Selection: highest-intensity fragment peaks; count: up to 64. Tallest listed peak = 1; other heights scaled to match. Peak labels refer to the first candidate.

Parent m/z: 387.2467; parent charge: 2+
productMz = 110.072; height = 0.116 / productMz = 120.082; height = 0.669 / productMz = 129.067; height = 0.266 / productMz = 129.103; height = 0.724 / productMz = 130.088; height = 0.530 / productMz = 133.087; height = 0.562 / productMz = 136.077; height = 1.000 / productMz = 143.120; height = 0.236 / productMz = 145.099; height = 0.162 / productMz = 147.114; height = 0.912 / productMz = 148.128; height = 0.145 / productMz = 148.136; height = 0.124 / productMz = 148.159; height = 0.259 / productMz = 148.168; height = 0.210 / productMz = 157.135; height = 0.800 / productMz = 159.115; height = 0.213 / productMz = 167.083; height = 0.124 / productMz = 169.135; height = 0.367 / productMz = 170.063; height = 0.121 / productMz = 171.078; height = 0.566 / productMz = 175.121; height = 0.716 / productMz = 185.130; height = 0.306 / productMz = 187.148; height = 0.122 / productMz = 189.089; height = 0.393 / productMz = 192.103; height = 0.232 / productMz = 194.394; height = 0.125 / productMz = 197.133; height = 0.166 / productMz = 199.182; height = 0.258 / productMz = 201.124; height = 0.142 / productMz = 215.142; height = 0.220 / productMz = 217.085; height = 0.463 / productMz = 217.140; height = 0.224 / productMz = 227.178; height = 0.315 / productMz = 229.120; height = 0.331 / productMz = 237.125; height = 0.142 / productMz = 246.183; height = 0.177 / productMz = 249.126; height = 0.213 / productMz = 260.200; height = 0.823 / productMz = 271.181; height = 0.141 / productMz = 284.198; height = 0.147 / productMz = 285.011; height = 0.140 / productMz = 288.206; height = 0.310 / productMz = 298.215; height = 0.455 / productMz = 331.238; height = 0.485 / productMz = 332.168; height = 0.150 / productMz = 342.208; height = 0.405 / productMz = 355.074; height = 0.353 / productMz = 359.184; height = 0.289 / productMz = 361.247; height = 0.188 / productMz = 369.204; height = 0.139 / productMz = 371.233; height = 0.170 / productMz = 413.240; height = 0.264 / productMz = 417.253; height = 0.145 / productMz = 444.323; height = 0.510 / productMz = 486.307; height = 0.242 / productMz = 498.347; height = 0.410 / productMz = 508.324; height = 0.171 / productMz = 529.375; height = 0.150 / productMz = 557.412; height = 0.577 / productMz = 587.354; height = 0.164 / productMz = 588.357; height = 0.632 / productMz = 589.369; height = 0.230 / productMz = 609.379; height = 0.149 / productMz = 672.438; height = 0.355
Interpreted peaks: 147.114: y1+ +K | 260.200: y2+ +I | 331.238: y3+ +A | 444.323: y4+ +L | 557.412: y5+ +L | 672.438: y6+ +D | 217.085: b2+ +TD | 129.103: y1-H2O+ | 130.088: y1-NH3+ | 189.089: a2+ | 298.215: LLA internal | 342.208: DLL internal
ID: TDLLAIK
Estimated probability: 0.99
Other candidates: none close
Cleavages seen: 6 of 6
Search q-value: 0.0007

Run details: Enzymatic digestion was performed using trypsin. Fragmentation: HCD; instrument: Orbitrap Fusion.